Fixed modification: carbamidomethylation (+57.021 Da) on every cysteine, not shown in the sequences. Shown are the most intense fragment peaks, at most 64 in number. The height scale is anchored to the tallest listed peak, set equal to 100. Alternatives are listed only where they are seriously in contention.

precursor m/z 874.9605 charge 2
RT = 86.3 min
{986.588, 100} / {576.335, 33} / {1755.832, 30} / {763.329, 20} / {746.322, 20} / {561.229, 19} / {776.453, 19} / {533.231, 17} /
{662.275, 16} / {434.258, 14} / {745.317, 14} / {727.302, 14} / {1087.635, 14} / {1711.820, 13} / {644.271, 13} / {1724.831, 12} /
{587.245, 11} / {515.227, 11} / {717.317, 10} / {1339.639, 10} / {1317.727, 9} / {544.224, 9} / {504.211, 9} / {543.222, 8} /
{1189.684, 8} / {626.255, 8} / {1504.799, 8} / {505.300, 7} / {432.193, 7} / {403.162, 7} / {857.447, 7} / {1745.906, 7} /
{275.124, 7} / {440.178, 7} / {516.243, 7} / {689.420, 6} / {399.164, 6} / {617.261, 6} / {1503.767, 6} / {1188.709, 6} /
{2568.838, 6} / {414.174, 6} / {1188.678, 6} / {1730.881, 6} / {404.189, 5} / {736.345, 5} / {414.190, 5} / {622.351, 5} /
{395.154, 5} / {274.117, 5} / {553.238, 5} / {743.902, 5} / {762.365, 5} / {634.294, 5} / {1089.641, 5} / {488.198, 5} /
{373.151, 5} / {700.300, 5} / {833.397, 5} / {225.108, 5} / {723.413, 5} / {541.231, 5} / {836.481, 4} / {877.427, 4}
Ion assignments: y4 (434.258) | y5 +A (505.300) | y6 +A (576.335) | y7 +I (689.420) | y8 +S (776.453) | y10 +PI (986.588) | y11 +T (1087.635) | y12 +T (1188.678) | y13 +E (1317.727) | b4 (432.193) | b5 +E (561.229) | b6 +T (662.275) | b7 +T (763.329) | y14-NH3++ (743.902) | b4-H2O (414.174) | b5-H2O (543.222) | b6-H2O (644.271) | b7-H2O (745.317) | int SW (274.117) | int SWE (403.162) | int TSWE (504.211) | y12 13C (1189.684)
Peptide candidates:
- GTSWETTPISIAASISK - 99%
Theoretical neutral mass: 1747.8992 Da
Precursor mass error: +4.1 ppm
Explained intensity: 51%
Bond coverage: 9 of 16
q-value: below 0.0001
Organism: Schizosaccharomyces pombe
Measured neutral mass: 1747.906 Da
Residues the ladder does not order: G1-W4, P8-I9, S14-K17

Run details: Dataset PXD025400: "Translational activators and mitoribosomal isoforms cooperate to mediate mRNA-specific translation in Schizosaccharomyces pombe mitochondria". The specimen is from Schizosaccharomyces pombe 927. Sample conditions: material: mitochondria; extract: anti-cMyc immunoprecipitate. The protein sample was treated with trypsin for digestion. These spectra were measured on timsTOF Pro.